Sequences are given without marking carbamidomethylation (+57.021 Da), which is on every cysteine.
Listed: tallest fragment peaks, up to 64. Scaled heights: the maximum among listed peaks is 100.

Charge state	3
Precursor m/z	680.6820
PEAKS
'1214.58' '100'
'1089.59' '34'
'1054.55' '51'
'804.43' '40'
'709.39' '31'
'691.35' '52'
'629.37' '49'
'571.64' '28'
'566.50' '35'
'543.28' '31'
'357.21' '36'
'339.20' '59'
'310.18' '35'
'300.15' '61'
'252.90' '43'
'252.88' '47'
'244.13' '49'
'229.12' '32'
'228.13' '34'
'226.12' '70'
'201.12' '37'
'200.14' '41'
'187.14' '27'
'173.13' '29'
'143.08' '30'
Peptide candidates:
* [Carbamyl]-VTLADIAVCCVLQMLYK [0.40]
* anything else [0.60]
Precursor neutral mass: 2039.024 Da
Assigned peaks: b1 (143.08); internal DI-CO (201.12); b2-H2O (226.12); internal DI (229.12); b2 (244.13); internal LAD (300.15); y2 (310.18); b3-H2O (339.20); b3 (357.21); b5 (543.28); b7-H2O (709.39); y8 (1054.55); y9 (1214.58)

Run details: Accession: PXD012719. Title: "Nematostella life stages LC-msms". Source organism: Nematostella vectensis. Digestion protease: trypsin. MS used: Q Exactive. The software merged each recognised isotope cluster into one peak at charge 1.